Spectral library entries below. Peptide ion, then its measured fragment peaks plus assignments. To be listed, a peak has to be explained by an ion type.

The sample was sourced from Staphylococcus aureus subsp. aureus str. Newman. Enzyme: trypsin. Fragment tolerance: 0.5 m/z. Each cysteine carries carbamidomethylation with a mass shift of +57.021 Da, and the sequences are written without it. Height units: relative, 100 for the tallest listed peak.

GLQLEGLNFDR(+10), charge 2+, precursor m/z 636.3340
299.2 21 b3
447.2 22 y3
541.3 35 b5
551.2 67 y9^2+
561.3 58 y4
674.3 27 y5
683.4 18 a7
711.4 30 b7
731.4 100 y6
860.5 77 y7
956.6 11 y8-17
972.6 11 b9
973.5 41 y8
Chance of being right: 0.99

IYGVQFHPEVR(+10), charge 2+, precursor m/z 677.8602
249.2 9 a2
277.1 12 b2
284.2 18 y2
334.2 15 b3
405.3 14 a4
413.2 3 y3
433.3 7 b4
510.3 100 y4
511.3 10 y4 isotope
539.9 58 y9^2+
621.4 41 y10^2+
647.4 47 y5
668.7 43 prec-18^2+
708.5 6 b6
794.4 77 y6
795.5 10 y6 isotope
817.5 16 a7
845.5 69 b7
846.5 13 b7 isotope
922.5 67 y7
923.7 11 y7 isotope
1071.6 18 b9
1072.7 8 b9 isotope
1078.7 24 y9
1079.6 7 y9 isotope
1170.6 11 b10
1171.7 2 b10 isotope
1241.7 1 y10
Chance of being right: 0.99

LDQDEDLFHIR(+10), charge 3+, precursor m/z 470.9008
185.2 4 y1
201.1 6 a2
229.1 11 b2
298.3 4 y2
348.3 7 y5^2+
357.3 5 b3
435.1 12 y3
461.5 33 y7-18^2+
527.7 29 y8^2+
591.9 100 y9^2+
640.3 10 y10-18^2+
649.4 93 y10^2+
716.2 4 b6
Chance of being right: 0.99

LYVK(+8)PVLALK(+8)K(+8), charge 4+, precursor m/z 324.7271
136.0 2 immonium Y
249.2 12 a2
277.2 7 b2
340.6 54 y9^3+
392.8 23 y7^2+
395.0 100 y10^3+
460.8 5 y8^2+
475.4 4 y4
Chance of being right: 0.99